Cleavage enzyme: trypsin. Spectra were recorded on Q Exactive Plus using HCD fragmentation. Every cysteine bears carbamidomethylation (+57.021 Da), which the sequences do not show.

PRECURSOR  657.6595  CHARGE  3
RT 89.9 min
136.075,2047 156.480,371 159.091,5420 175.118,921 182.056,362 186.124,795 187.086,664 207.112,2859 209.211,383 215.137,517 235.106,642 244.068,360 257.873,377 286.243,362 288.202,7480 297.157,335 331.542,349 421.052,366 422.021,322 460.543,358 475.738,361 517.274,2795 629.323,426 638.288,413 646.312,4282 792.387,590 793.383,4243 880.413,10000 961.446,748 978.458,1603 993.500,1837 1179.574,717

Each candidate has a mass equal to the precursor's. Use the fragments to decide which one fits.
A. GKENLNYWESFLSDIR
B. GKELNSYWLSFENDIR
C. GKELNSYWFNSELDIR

Best fit: B
Matches among the b and y ions: 3 for A, 12 for B and 8 for C.

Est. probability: 99%
Identified fragments: 175.118 (y1); 288.202 (y2); 517.274 (y4); 646.312 (y5); 793.383 (y6); 880.413 (y7); 993.500 (y8); 1179.574 (y9); 186.124 (b2); 629.323 (b6); 792.387 (b7); 978.458 (b8); 297.157 (b3-H2O); 961.446 (b8-NH3); 207.112 (int SF-CO); 235.106 (int SF); 136.075 (imm Y); 159.091 (imm W)